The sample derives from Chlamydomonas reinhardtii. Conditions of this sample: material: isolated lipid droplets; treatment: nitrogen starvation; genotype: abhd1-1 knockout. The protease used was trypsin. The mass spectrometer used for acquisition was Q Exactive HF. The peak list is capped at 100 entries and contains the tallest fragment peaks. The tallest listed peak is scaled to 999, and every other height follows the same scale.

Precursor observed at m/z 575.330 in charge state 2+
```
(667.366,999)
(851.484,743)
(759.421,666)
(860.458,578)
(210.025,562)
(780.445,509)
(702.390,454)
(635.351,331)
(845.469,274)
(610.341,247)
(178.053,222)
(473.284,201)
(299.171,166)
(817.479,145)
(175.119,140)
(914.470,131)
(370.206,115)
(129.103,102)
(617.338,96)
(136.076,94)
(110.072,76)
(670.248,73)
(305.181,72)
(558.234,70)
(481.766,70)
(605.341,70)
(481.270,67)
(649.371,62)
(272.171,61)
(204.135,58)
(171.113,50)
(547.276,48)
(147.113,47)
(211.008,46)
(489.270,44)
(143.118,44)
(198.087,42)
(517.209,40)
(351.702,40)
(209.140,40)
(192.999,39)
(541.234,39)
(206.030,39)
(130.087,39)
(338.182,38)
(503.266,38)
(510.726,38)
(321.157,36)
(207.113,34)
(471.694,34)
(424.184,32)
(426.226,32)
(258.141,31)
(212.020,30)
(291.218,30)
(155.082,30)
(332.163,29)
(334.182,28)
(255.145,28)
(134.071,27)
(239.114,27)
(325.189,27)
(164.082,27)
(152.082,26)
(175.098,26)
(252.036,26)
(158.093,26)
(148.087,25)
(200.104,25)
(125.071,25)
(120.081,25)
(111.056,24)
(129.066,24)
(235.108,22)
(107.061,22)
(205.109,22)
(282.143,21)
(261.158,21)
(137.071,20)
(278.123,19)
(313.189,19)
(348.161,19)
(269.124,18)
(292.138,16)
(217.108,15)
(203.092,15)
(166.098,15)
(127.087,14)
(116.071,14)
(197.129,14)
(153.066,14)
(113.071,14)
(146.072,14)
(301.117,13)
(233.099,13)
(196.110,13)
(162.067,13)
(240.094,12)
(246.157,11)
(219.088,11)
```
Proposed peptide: GLQAIGHGVAAR
Estimated confidence: confident
PTMs: none
Molecular formula: C49H84N18O14
Calculated mass: 1148.6414 Da
Bonds covered: 8 of 11
Source protein: DUF676 domain-containing protein (CHLRE_12g499950v5, A0A2K3D3A7)
Protein positions: 159-170
Residues the ladder does not order: G1-L2, G8-A10
Peak labels: 110.072 imm H, 143.118 a(2), 158.093 y(1)-NH3, 171.113 b(2), 175.119 y(1), 246.157 y(2), 282.143 b(3)-NH3, 299.171 b(3), 313.189 int(LQA), 334.182 y(7)(2+), 370.206 b(4), 473.284 y(5), 481.766 y(10)-NH3(2+), 610.341 y(6), 667.366 y(7), 780.445 y(8), 851.484 y(9)